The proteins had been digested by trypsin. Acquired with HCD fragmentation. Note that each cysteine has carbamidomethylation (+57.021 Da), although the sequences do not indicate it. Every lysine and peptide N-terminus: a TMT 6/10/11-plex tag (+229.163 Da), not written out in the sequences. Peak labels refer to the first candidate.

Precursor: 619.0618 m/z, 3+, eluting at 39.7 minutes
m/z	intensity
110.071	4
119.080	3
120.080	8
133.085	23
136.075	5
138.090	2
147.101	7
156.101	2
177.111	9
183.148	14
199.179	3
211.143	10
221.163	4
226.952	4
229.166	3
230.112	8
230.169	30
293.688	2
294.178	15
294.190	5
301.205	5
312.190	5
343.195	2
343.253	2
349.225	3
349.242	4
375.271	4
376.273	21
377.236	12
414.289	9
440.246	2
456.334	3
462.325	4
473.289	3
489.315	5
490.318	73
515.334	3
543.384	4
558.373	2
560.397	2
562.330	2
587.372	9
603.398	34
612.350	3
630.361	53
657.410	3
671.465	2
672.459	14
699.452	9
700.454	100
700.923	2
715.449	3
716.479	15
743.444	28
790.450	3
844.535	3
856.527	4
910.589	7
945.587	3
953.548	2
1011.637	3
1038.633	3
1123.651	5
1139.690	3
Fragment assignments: imm F (120.08) | internal-LP-CO (183.15) | internal-LP (211.14) | internal-TQ (230.11) | cleaved tag (230.17) | y3-NH3++ (293.69) | internal-PLT-H2O (294.18) | internal-PLT (312.19) | internal-LTQ (343.20) | a1 (349.24) | y1 (376.27) | b1 (377.24) | internal-PLTQ (440.25) | a2 (462.33) | y2-NH3 (473.29) | b2 (490.32) | b3 (587.37) | y3 (603.40) | a4 (672.46) | y4-NH3 (699.45) | b4 (700.45) | y4 (716.48) | y5 (844.54) | b6 (910.59) | y6 (945.59) | b7 (1011.64) | b8 (1139.69)
Rank 1: FLPLPLTQLLNK
Posterior probability: 99%
Alternatives: nothing close
Modified residues: only the fixed ones | Mass error: -6.1 ppm | Backbone bonds with an ion: 9 of 11 | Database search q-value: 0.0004 | Neutral mass: 1854.164 Da | Order not shown by the fragments: P5-L6, L10-N11